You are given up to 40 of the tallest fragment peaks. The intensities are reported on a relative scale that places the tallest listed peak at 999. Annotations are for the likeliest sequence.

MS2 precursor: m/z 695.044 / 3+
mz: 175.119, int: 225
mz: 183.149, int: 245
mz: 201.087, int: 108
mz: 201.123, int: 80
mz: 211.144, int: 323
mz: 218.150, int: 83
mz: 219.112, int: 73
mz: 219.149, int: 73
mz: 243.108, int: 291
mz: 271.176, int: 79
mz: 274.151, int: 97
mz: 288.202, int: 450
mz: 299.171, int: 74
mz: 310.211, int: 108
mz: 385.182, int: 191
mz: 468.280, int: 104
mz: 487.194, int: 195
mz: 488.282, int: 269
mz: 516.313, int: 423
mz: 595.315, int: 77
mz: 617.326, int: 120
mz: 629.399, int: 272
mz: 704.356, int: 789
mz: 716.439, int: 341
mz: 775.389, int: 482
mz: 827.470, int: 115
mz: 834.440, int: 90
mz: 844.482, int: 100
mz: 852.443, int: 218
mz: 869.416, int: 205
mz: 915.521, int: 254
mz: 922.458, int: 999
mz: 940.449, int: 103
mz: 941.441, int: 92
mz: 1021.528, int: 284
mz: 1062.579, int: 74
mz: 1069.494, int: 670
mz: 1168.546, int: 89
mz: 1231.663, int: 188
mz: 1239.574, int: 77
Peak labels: 175.12 -> y1 | 288.20 -> y2 | 488.28 -> y4 | 617.33 -> y5 | 704.36 -> y6 | 775.39 -> y7 | 922.46 -> y8 | 1021.53 -> y9 | 1231.66 -> y11 | 385.18 -> b4 | 595.32 -> b6 | 852.44 -> b9 | 1062.58 -> b11 | 271.18 -> y2-NH3 | 834.44 -> b9-H2O | 183.15 -> internal PL-CO | 201.09 -> internal EA | 211.14 -> internal PL | 219.11 -> internal FA | 243.11 -> internal NQ | 310.21 -> internal PLV | 468.28 -> internal PLVAS
Possible sequences:
1) AANQPLVASPLVFASEAEIR	99%
PTMs: none | Chemical formula: C93H151N25O29 | Calculated mass: 2082.1110 Da | Bond coverage: 11 of 19 | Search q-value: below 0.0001 | Protein's organism: Pseudomonas aeruginosa | Neutral mass: 2082.110 Da | Residues the ladder does not order: A1-Q4, P5-L6, V7-S9, P10-L11, A17-E18
Another precursor seems to contribute: SFDHPVSVAEVAQSIGAGLAK [z=3] - 218.15 -> y2 | 487.19 -> b4 | 516.31 -> y6 | 629.40 -> y7 | 844.48 -> y9 | 869.42 -> b8 | 915.52 -> y10 | 940.45 -> b9 | 1069.49 -> b10

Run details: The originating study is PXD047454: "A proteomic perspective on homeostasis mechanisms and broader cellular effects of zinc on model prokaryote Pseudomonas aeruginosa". Source species: Pseudomonas aeruginosa PAO1. Experimental condition: material: cells; medium: M9 minimal medium; time: 16 h (mid-log phase). Digestion of the proteins employed trypsin. MS/MS acquired on Q Exactive.